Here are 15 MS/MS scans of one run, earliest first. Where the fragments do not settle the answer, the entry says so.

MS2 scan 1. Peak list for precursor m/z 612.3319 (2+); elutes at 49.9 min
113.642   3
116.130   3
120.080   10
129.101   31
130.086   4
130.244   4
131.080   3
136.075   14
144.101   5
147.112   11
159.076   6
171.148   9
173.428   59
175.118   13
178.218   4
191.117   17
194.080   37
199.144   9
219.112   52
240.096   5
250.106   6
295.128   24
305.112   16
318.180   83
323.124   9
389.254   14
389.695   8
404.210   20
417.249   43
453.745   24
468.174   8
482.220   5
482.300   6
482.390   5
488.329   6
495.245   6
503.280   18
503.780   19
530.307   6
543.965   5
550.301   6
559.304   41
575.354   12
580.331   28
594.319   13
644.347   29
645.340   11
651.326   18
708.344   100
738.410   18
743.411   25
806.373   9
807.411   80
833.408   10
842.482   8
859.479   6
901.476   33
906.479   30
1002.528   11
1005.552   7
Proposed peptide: AFVVVGGGSM[Oxidation]KR
Conf.: 0.99
Monoisotopic mass: 1222.6492 Da | Mass error: +0.0 ppm | Backbone bonds with an ion: 6 of 11 | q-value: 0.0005 | Measured neutral mass: 1222.649 Da
Fragment matches: 175.118 [y1]; 651.326 [y6]; 708.344 [y7]; 807.411 [y8]; 404.210 [y8^2+]; 906.479 [y9]; 453.745 [y9^2+]; 1005.552 [y10]; 503.280 [y10^2+]; 219.112 [b2]; 318.180 [b3]; 417.249 [b4]; 530.307 [y5-64]; 644.347 [y7-64]; 743.411 [y8-64]; 842.482 [y9-64]; 191.117 [a2]; 389.254 [a4]; 580.331 [prec-64^2+]; 171.148 [int(VV-28)]; 199.144 [int(VV)]; 120.080 [imm. F]; 503.780 [y10^2+ isotope]

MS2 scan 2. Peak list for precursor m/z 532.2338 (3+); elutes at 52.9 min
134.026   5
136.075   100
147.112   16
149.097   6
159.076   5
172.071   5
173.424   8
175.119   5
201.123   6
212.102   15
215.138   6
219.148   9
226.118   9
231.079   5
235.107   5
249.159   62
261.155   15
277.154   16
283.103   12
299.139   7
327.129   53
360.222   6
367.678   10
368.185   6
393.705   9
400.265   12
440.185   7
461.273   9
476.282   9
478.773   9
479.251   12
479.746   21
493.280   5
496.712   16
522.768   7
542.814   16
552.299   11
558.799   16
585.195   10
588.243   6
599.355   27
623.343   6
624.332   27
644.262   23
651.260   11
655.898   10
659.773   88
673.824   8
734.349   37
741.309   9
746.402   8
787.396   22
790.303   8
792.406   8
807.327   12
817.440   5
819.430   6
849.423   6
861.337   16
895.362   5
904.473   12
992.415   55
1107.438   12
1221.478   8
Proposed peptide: IYPNDPC[+58.0055]PC[+58.0055]GSGKK
Conf.: 0.90
Measured neutral mass: 1593.680 Da
Fragment matches: 147.112 [y1]; 476.282 [y5]; 734.349 [y7]; 367.678 [y7^2+]; 895.362 [y8]; 992.415 [y9]; 496.712 [y9^2+]; 1107.438 [y10]; 1221.478 [y11]; 659.773 [y12^2+]; 440.185 [y12^3+]; 741.309 [y13^2+]; 277.154 [b2]; 861.337 [b7]; 651.260 [y12-17^2+]; 249.159 [a2]; 212.102 [int(PN)]; 327.129 [int(PND)]; 585.195 [int(PNDPC[+58.0055])]; 588.243 [int(PC[+58.0055]GSGK)]; 136.075 [imm. Y]

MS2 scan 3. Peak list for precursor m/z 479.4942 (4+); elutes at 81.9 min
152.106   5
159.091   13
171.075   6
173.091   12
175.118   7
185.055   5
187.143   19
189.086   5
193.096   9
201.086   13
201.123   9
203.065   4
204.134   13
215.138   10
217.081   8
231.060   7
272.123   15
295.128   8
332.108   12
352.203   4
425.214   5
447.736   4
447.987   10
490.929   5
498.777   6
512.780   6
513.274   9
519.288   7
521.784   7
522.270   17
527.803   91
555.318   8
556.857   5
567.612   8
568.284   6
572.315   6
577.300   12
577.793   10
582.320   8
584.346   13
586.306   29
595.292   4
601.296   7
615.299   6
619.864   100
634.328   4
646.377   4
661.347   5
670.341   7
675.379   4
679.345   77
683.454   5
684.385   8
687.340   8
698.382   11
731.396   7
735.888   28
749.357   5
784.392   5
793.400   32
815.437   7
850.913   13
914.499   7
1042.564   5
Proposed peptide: LTDDLWEQVKDRPDGK
Conf.: 0.99
Monoisotopic mass: 1913.9483 Da | Mass error: -0.3 ppm | Backbone bonds with an ion: 12 of 15 | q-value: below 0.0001 | Measured neutral mass: 1913.948 Da
Fragment matches: 204.134 [y2]; 572.315 [y5]; 687.340 [y6]; 815.437 [y7]; 914.499 [y8]; 1042.564 [y9]; 521.784 [y9^2+]; 586.306 [y10^2+]; 679.345 [y11^2+]; 735.888 [y12^2+]; 490.929 [y12^3+]; 793.400 [y13^2+]; 850.913 [y14^2+]; 567.612 [y14^3+]; 601.296 [y15^3+]; 215.138 [b2]; 512.780 [y9-18^2+]; 513.274 [y9-17^2+]; 577.300 [y10-18^2+]; 577.793 [y10-17^2+]; 670.341 [y11-18^2+]; 784.392 [y13-18^2+]; 187.143 [a2]; 189.086 [int(TD-28)]; 203.065 [int(DD-28)]; 217.081 [int(TD)]; 231.060 [int(DD)]; 332.108 [int(TDD)]; 159.091 [imm. W]

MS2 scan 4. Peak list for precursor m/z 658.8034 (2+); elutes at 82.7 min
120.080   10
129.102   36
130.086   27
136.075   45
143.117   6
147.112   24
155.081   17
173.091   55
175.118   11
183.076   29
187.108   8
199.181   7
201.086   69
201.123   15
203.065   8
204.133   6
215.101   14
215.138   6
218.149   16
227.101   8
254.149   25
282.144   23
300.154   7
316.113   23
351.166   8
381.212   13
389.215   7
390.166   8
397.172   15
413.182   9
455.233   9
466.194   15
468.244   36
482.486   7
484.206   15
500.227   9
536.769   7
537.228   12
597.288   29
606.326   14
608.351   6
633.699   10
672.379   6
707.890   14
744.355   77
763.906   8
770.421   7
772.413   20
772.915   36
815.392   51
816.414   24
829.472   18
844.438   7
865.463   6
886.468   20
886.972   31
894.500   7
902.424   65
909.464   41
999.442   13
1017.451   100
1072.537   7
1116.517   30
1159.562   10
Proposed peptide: EAVDSAFESYAK
Conf.: 0.99
Monoisotopic mass: 1315.5932 Da | Mass error: -0.7 ppm | Backbone bonds with an ion: 10 of 11 | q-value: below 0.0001 | Measured neutral mass: 1315.592 Da
Fragment matches: 147.112 [y1]; 218.149 [y2]; 381.212 [y3]; 468.244 [y4]; 597.288 [y5]; 744.355 [y6]; 815.392 [y7]; 902.424 [y8]; 1017.451 [y9]; 1116.517 [y10]; 201.086 [b2]; 300.154 [b3]; 129.102 [y1-18]; 130.086 [y1-17]; 201.123 [y2-17]; 999.442 [y9-18]; 500.227 [y9-18^2+]; 183.076 [b2-18]; 282.144 [b3-18]; 397.172 [b4-18]; 484.206 [b5-18]; 173.091 [a2]; 187.108 [int(VD-28)]; 203.065 [int(DS)]; 215.101 [int(VD)]; 120.080 [imm. F]; 136.075 [imm. Y]

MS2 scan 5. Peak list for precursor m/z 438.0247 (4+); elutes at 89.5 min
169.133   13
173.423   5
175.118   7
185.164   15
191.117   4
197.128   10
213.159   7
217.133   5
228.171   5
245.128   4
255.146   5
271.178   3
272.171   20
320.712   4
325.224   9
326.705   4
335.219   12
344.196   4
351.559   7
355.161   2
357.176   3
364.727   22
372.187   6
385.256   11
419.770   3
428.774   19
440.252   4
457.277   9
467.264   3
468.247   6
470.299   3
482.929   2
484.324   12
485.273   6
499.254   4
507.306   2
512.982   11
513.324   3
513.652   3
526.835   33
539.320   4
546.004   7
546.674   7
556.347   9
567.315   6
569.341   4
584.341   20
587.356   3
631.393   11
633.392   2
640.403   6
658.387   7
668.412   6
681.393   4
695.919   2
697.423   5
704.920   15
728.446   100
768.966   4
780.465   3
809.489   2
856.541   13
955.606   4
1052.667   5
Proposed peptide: IVKENLPVKPFVLPR
Conf.: 0.99
Monoisotopic mass: 1748.0713 Da | Mass error: -0.9 ppm | Backbone bonds with an ion: 14 of 14 | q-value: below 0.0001 | Measured neutral mass: 1748.070 Da
Fragment matches: 175.118 [y1]; 272.171 [y2]; 385.256 [y3]; 484.324 [y4]; 631.393 [y5]; 728.446 [y6]; 364.727 [y6^2+]; 856.541 [y7]; 428.774 [y7^2+]; 955.606 [y8]; 1052.667 [y9]; 526.835 [y9^2+]; 351.559 [y9^3+]; 640.403 [y11^2+]; 704.920 [y12^2+]; 768.966 [y13^2+]; 512.982 [y13^3+]; 546.004 [y14^3+]; 213.159 [b2]; 470.299 [b4]; 584.341 [b5]; 697.423 [b6]; 255.146 [y2-17]; 695.919 [y12-18^2+]; 809.489 [y14-18^2+]; 567.315 [b5-17]; 185.164 [a2]; 556.347 [a5]; 169.133 [int(PV-28)]; 197.128 [int(PV)]; 217.133 [int(PF-28)]; 228.171 [int(VK)]; 245.128 [int(PF)]; 325.224 [int(PVK)]; 344.196 [int(PFV)]; 357.176 [int(ENL)]; 372.187 [int(KEN)]; 485.273 [int(KENL)]; 668.412 [int(PVKPFV)]

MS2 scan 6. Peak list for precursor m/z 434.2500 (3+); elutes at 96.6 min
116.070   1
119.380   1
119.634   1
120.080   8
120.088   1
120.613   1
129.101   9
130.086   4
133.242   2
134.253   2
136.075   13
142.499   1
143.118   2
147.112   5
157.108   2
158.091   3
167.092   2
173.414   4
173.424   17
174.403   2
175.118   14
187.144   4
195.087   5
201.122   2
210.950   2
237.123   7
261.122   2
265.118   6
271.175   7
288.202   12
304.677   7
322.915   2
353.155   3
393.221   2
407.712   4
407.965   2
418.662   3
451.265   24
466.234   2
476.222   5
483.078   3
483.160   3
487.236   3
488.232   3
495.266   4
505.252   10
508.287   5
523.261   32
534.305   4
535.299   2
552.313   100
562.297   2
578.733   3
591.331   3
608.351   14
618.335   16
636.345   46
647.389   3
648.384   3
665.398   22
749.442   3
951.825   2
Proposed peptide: GHGTLGLITYLR
Conf.: 0.50
Could also be: GHGTIGLITYLR 0.50
These differ only by I and L, which have the same mass.
Measured neutral mass: 1299.728 Da
Fragment matches for the leading candidate: 175.118 [y1]; 288.202 [y2]; 451.265 [y3]; 552.313 [y4]; 665.398 [y5]; 195.087 [b2]; 353.155 [b4]; 466.234 [b5]; 523.261 [b6]; 636.345 [b7]; 157.108 [y1-18]; 158.091 [y1-17]; 271.175 [y2-17]; 534.305 [y4-18]; 647.389 [y5-18]; 505.252 [b6-18]; 618.335 [b7-18]; 167.092 [a2]; 495.266 [a6]; 608.351 [a7]; 237.123 [int(TY-28)]; 265.118 [int(TY)]; 136.075 [imm. Y]

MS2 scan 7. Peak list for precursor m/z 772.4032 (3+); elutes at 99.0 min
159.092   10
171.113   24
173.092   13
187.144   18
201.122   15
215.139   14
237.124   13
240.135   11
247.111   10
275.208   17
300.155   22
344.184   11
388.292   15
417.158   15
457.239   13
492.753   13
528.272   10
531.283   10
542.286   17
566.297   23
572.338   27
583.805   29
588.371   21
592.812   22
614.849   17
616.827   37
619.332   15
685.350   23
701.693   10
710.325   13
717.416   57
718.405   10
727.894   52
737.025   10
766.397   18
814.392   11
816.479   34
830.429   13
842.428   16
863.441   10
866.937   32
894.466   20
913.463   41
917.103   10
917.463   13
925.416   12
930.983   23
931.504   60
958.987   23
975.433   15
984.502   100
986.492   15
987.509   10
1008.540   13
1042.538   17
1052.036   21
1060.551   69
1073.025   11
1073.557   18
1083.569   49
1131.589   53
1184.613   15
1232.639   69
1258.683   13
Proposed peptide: GIEVEKADAAVTAEDVEAELKK
Conf.: 0.99
Monoisotopic mass: 2314.1904 Da | Mass error: -1.1 ppm | Backbone bonds with an ion: 17 of 21 | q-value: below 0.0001 | Measured neutral mass: 2314.188 Da
Fragment matches: 275.208 [y2]; 388.292 [y3]; 588.371 [y5]; 717.416 [y6]; 816.479 [y7]; 931.504 [y8]; 1060.551 [y9]; 1131.589 [y10]; 566.297 [y10^2+]; 1232.639 [y11]; 616.827 [y11^2+]; 830.429 [y16^2+]; 894.466 [y17^2+]; 958.987 [y18^2+]; 1008.540 [y19^2+]; 171.113 [b2]; 300.155 [b3]; 528.272 [b5]; 842.428 [b8]; 913.463 [b9]; 457.239 [b9^2+]; 984.502 [b10]; 492.753 [b10^2+]; 1083.569 [b11]; 542.286 [b11^2+]; 1184.613 [b12]; 592.812 [b12^2+]; 1042.538 [y9-18]; 583.805 [b12-18^2+]; 619.332 [b13-18^2+]; 766.397 [prec-18^3+]; 173.092 [int(TA)]; 201.122 [int(VT)]; 417.158 [int(TAED)]

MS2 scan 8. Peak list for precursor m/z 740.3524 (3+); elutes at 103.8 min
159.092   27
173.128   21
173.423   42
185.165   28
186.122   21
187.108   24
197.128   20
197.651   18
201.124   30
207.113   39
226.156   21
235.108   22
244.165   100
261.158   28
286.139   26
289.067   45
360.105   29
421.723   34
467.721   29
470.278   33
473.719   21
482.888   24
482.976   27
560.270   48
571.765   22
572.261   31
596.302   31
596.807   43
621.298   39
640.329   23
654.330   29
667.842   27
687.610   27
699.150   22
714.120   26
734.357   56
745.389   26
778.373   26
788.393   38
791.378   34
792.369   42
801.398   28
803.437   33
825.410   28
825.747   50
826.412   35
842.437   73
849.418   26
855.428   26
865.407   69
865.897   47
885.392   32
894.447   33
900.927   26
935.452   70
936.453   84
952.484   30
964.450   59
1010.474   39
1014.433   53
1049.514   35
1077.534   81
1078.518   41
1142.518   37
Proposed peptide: SVYRDGNTAIKEFC[+58.0055]EGFPK
Conf.: 0.90
Measured neutral mass: 2218.035 Da
Fragment matches: 244.165 [y2]; 885.392 [y7]; 1014.433 [y8]; 1142.518 [y9]; 571.765 [y9^2+]; 935.452 [y16^2+]; 187.108 [b2]; 621.298 [b5]; 792.369 [b7]; 964.450 [b9]; 1077.534 [b10]; 667.842 [b12^2+]; 226.156 [y2-18]; 560.270 [y5-17]; 791.378 [y14-17^2+]; 473.719 [b9-18^2+]; 936.453 [a9]; 734.357 [prec-18^3+]

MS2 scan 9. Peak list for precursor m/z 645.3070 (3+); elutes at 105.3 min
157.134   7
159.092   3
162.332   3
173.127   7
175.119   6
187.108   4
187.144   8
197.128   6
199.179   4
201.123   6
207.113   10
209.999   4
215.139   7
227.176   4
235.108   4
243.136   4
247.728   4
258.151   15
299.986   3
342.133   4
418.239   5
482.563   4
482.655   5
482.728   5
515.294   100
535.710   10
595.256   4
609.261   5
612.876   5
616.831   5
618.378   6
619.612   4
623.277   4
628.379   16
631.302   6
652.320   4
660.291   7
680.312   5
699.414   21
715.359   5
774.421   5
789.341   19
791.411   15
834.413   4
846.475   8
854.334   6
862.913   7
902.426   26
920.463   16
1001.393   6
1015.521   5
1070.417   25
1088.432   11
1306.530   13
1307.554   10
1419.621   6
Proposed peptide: VQSHGDDDFSFAIPGVSR
Conf.: 0.90
Monoisotopic mass: 1932.8966 Da | Mass error: +1.3 ppm | Backbone bonds with an ion: 8 of 17 | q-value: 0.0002 | Measured neutral mass: 1932.899 Da
Fragment matches: 175.119 [y1]; 418.239 [y4]; 515.294 [y5]; 258.151 [y5^2+]; 628.379 [y6]; 699.414 [y7]; 846.475 [y8]; 854.334 [b8]; 1001.393 [b9]; 1088.432 [b10]; 1306.530 [b12]; 1419.621 [b13]; 1070.417 [b10-18]; 535.710 [b10-18^2+]; 187.108 [int(VS)]; 207.113 [int(FS-28)]; 235.108 [int(FS)]

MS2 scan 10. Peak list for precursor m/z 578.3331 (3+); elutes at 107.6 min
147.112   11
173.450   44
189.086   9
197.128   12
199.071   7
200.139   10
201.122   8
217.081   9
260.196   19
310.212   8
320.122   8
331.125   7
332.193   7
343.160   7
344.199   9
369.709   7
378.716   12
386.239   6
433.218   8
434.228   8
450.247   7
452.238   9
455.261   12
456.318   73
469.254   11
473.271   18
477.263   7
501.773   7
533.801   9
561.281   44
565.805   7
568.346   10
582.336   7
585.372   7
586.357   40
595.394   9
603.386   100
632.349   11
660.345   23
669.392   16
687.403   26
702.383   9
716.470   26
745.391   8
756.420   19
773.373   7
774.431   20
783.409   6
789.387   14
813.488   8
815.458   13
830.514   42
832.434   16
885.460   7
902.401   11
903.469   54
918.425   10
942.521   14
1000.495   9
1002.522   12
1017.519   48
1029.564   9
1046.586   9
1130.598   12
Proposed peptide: KGSLSITSENIFPVIK
Conf.: 0.99
Monoisotopic mass: 1731.9771 Da | Mass error: +0.2 ppm | Backbone bonds with an ion: 11 of 15 | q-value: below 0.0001 | Measured neutral mass: 1731.977 Da
Fragment matches: 147.112 [y1]; 260.196 [y2]; 456.318 [y4]; 603.386 [y5]; 716.470 [y6]; 830.514 [y7]; 1046.586 [y9]; 386.239 [b4]; 473.271 [b5]; 586.357 [b6]; 687.403 [b7]; 774.431 [b8]; 903.469 [b9]; 452.238 [b9^2+]; 1017.519 [b10]; 1130.598 [b11]; 565.805 [b11^2+]; 813.488 [y7-17]; 942.521 [y8-17]; 1029.564 [y9-17]; 455.261 [b5-18]; 568.346 [b6-18]; 669.392 [b7-18]; 756.420 [b8-18]; 378.716 [b8-18^2+]; 885.460 [b9-18]; 1000.495 [b10-17]; 189.086 [int(TS)]; 197.128 [int(PV)]; 199.071 [int(SE-18)]; 201.122 [int(SL)]; 217.081 [int(SE)]; 310.212 [int(PVI)]; 331.125 [int(SEN)]

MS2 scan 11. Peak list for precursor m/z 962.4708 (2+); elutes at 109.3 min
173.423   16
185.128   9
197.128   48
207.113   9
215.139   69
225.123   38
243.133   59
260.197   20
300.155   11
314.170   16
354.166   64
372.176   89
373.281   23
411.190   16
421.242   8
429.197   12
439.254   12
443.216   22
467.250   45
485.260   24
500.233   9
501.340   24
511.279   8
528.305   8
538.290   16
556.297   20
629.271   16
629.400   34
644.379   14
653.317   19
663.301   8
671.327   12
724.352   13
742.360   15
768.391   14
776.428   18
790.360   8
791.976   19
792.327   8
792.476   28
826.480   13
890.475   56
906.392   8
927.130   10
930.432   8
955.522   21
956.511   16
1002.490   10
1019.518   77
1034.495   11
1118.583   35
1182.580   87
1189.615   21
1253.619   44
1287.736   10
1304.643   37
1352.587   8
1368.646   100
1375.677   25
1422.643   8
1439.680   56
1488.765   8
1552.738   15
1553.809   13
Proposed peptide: EIELADAYENM[Oxidation]GAQLIK
Conf.: 0.99
Monoisotopic mass: 1922.9295 Da | Mass error: -1.3 ppm | Backbone bonds with an ion: 13 of 16 | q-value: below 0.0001 | Measured neutral mass: 1922.927 Da
Fragment matches: 260.197 [y2]; 373.281 [y3]; 501.340 [y4]; 629.400 [y6]; 776.428 [y7]; 890.475 [y8]; 1019.518 [y9]; 1182.580 [y10]; 1253.619 [y11]; 1368.646 [y12]; 1439.680 [y13]; 243.133 [b2]; 372.176 [b3]; 485.260 [b4]; 556.297 [b5]; 671.327 [b6]; 742.360 [b7]; 826.480 [y8-64]; 955.522 [y9-64]; 1002.490 [y9-17]; 1118.583 [y10-64]; 1189.615 [y11-64]; 1304.643 [y12-64]; 1375.677 [y13-64]; 1422.643 [y13-17]; 1488.765 [y14-64]; 225.123 [b2-18]; 354.166 [b3-18]; 467.250 [b4-18]; 538.290 [b5-18]; 653.317 [b6-18]; 724.352 [b7-18]; 215.139 [a2]; 528.305 [a5]; 185.128 [int(LA)]; 300.155 [int(LAD)]; 314.170 [int(ELA)]; 429.197 [int(ELAD)]

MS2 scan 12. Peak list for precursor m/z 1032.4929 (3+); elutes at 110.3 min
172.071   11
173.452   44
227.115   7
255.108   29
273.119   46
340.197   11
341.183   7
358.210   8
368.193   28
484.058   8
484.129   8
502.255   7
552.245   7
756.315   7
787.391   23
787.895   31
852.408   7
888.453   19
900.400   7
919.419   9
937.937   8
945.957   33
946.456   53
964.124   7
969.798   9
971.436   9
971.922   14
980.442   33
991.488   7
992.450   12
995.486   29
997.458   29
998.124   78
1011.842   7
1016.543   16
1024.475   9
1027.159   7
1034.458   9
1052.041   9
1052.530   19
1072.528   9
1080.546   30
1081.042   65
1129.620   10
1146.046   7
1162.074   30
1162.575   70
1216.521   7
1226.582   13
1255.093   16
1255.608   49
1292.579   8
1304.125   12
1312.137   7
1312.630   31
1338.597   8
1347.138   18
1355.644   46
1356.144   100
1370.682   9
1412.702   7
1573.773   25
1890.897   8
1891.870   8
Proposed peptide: GNTISNGEYGLVSTEPC[+58.0055]WIKSNQIEAAR
Conf.: 0.90
Measured neutral mass: 3094.457 Da
Fragment matches: 888.453 [y8]; 1016.543 [y9]; 1129.620 [y10]; 1573.773 [y13]; 787.391 [y13^2+]; 1890.897 [y16]; 945.957 [y16^2+]; 995.486 [y17^2+]; 1052.041 [y18^2+]; 1080.546 [y19^2+]; 1162.074 [y20^2+]; 1226.582 [y21^2+]; 1255.093 [y22^2+]; 1312.137 [y23^2+]; 1355.644 [y24^2+]; 172.071 [b2]; 273.119 [b3]; 1347.138 [y24-17^2+]; 255.108 [b3-18]; 368.193 [b4-18]; 756.315 [b8-17]; 787.895 [y13^2+ isotope]; 946.456 [y16^2+ isotope]; 1081.042 [y19^2+ isotope]; 1162.575 [y20^2+ isotope]; 1356.144 [y24^2+ isotope]

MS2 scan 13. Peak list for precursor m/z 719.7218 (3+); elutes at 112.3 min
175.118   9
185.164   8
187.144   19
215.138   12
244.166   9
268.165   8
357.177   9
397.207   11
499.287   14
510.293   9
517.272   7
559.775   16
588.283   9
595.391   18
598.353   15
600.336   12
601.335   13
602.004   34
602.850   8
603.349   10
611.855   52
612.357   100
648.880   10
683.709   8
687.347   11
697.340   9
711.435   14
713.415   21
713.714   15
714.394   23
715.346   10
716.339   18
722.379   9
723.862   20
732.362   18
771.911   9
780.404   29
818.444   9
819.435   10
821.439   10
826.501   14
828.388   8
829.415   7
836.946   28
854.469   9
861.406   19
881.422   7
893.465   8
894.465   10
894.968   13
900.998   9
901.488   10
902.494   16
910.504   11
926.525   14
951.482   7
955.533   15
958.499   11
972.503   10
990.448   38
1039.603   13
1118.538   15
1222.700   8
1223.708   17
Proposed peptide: AGLDKIISQIKEESQEAAAR
Conf.: 0.99
Monoisotopic mass: 2156.1437 Da | Mass error: -0.1 ppm | Backbone bonds with an ion: 12 of 19 | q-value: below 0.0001 | Measured neutral mass: 2156.144 Da
Fragment matches: 175.118 [y1]; 517.272 [y5]; 732.362 [y7]; 861.406 [y8]; 990.448 [y9]; 1118.538 [y10]; 559.775 [y10^2+]; 723.862 [y13^2+]; 780.404 [y14^2+]; 836.946 [y15^2+]; 900.998 [y16^2+]; 958.499 [y17^2+]; 357.177 [b4]; 598.353 [b6]; 711.435 [b7]; 926.525 [b9]; 1039.603 [b10]; 648.880 [b12^2+]; 713.714 [prec-18^3+]
Likely co-fragmented peptide: TLPGIEILTPGTPK, charge 2, m/z 718.92; its peaks: 215.138 [b2]; 244.166 [y2]; 499.287 [y5]; 600.336 [y6]; 713.415 [y7]; 826.501 [y8]; 1222.700 [y12]

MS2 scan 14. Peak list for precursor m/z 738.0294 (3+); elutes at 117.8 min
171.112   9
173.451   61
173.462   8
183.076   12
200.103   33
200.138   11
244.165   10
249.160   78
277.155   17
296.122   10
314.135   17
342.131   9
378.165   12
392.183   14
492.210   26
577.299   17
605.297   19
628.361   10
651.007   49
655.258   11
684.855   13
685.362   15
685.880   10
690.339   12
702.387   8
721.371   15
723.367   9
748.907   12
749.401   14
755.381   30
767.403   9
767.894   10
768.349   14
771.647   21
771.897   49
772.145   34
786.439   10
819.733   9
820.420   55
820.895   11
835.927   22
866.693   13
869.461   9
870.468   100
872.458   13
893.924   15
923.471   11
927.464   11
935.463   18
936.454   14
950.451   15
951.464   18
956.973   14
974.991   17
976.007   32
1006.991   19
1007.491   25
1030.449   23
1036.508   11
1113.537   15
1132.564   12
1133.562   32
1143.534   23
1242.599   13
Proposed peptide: AQILM[Oxidation]PYHVLFDTYEEAR
Conf.: 0.90
Monoisotopic mass: 2211.0670 Da | Mass error: -0.3 ppm | Backbone bonds with an ion: 7 of 17 | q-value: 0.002 | Measured neutral mass: 2211.066 Da
Fragment matches: 768.349 [y6]; 1030.449 [y8]; 1143.534 [y9]; 1242.599 [y10]; 690.339 [y11^2+]; 950.451 [y15^2+]; 1006.991 [y16^2+]; 200.103 [b2]; 974.991 [y16-64^2+]; 183.076 [b2-17]; 1007.491 [y16^2+ isotope]

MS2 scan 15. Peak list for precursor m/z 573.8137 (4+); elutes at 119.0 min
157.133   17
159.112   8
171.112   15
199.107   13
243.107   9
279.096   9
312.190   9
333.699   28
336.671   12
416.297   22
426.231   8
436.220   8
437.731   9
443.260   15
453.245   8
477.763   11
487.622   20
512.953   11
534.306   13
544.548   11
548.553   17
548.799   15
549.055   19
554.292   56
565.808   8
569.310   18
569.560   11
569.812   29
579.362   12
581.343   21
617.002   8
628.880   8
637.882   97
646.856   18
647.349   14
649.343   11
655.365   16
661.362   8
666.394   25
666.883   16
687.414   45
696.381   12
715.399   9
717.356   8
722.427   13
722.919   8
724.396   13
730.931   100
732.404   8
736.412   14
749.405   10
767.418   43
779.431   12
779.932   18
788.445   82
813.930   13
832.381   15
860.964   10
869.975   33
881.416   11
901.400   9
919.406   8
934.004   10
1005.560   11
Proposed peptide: TPLNQYDSVIRPLESYLRK
Conf.: 0.98
Monoisotopic mass: 2291.2274 Da | Mass error: -0.7 ppm | Backbone bonds with an ion: 15 of 18 | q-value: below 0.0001 | Measured neutral mass: 2291.226 Da
Fragment matches: 416.297 [y3]; 579.362 [y4]; 666.394 [y5]; 333.699 [y5^2+]; 1005.560 [y8]; 581.343 [y9^2+]; 637.882 [y10^2+]; 687.414 [y11^2+]; 730.931 [y12^2+]; 487.622 [y12^3+]; 788.445 [y13^2+]; 869.975 [y14^2+]; 934.004 [y15^2+]; 548.553 [y18^4+]; 199.107 [b2]; 312.190 [b3]; 426.231 [b4]; 554.292 [b5]; 717.356 [b6]; 832.381 [b7]; 919.406 [b8]; 749.405 [b13^2+]; 813.930 [b14^2+]; 628.880 [y10-18^2+]; 779.431 [y13-18^2+]; 779.932 [y13-17^2+]; 860.964 [y14-18^2+]; 901.400 [b8-18]; 171.112 [a2]; 569.310 [prec-18^4+]; 569.560 [prec-17^4+]; 243.107 [int(NQ)]; 279.096 [int(YD)]; 453.245 [int(PLNQ)]; 548.799 [y18^4+ isotope]; 549.055 [y18^4+ 2nd isotope]

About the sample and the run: Sample conditions: material: cell lysate; treatment: vehicle (DMSO); time: 4 h. The proteins had been digested by trypsin. Measurements were performed with Orbitrap Fusion as the instrument.